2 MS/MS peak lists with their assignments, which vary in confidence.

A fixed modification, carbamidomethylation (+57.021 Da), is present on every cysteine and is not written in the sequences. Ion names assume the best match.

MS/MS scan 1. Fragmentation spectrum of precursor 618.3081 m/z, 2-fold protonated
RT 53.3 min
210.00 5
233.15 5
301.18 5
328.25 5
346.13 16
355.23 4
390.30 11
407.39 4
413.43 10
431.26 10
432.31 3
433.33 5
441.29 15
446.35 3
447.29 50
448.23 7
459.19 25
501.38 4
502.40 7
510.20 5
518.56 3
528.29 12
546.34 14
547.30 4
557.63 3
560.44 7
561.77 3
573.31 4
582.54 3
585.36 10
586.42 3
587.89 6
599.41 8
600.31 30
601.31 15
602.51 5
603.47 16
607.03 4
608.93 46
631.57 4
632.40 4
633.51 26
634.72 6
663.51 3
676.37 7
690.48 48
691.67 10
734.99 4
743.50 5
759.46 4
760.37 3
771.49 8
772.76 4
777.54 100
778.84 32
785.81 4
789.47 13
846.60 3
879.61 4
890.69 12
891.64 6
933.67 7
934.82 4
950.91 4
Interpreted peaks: b9 (777.54), y6 (690.48), parent-H2O 2+ (608.93), b7 (633.51), y3 (459.19), y6 2+ (346.13), y5 (603.47), y3-H2O (441.29), y4 or b6 (546.34), b6-H2O or y4-H2O (528.29), y6 iso1 (691.67), y5-H2O (585.36), b5 (433.33), b9-H2O (759.46)
Rank 1: NSSSGISGSQRR
Assignment confidence: tentative
Also possible: none in contention

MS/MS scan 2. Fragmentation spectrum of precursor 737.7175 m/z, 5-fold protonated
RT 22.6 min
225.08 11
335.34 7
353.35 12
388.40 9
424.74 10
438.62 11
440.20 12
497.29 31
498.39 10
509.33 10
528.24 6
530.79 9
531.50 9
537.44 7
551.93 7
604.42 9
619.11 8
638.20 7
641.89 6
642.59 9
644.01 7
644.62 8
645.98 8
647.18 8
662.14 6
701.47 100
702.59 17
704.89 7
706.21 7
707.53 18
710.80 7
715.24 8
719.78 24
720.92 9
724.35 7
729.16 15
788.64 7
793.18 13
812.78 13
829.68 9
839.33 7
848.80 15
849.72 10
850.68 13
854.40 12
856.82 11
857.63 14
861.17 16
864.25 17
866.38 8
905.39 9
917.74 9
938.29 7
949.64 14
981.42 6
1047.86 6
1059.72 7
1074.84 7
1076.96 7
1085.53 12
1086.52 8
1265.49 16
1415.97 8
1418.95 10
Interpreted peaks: nothing assigned
Rank 1: no peptide assigned

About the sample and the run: In terms of species, the sample is from Homo sapiens. The study looks for proteins, especially RNA degradation factors, that bind to the human Pumilio proteins PUM1 and PUM2. FLAG-tagged Pumilio proteins were immunoprecipitated from human cells and the co-purifying proteins were identified by mass spectrometry. The enzyme used for digestion was trypsin. Mass spectrometer used: LTQ Orbitrap XL. Fragment masses are of low resolution, good to about 0.5 m/z.